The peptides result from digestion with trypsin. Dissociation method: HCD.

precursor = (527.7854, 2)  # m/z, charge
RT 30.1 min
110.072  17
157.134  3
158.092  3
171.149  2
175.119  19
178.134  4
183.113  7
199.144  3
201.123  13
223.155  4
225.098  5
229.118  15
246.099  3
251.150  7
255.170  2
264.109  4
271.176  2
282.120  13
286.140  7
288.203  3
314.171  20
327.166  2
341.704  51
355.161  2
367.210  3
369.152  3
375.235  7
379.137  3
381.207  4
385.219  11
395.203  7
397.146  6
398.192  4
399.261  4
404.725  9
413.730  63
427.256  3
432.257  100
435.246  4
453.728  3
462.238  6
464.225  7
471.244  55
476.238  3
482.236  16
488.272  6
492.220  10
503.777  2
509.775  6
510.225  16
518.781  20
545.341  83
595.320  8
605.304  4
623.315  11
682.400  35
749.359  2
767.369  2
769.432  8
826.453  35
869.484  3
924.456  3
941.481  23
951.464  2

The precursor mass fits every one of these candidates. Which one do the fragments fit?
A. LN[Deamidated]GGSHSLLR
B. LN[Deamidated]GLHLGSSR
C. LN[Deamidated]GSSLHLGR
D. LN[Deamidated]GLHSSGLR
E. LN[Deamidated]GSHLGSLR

E: LN[Deamidated]GSHLGSLR.

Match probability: 99%
Annotation:
* 175.119 = y1
* 288.203 = y2
* 375.235 = y3
* 432.257 = y4
* 545.341 = y5
* 682.400 = y6
* 341.704 = y6 2+
* 769.432 = y7
* 385.219 = y7 2+
* 826.453 = y8
* 413.730 = y8 2+
* 941.481 = y9
* 471.244 = y9 2+
* 229.118 = b2
* 286.140 = b3
* 623.315 = b6
* 767.369 = b8
* 158.092 = y1-NH3
* 271.176 = y2-NH3
* 404.725 = y8-H2O 2+
* 924.456 = y9-NH3
* 462.238 = y9-H2O 2+
* 355.161 = b4-H2O
* 492.220 = b5-H2O
* 605.304 = b6-H2O
* 749.359 = b8-H2O
* 201.123 = a2
* 595.320 = a6
* 518.781 = p-H2O 2+
* 223.155 = int HL-CO
* 225.098 = int SH
* 251.150 = int HL
* 264.109 = int GSH-H2O
* 282.120 = int GSH
* 395.203 = int GSHL
* 397.146 = int N[Deamidated]GSH
* 110.072 = Imm-H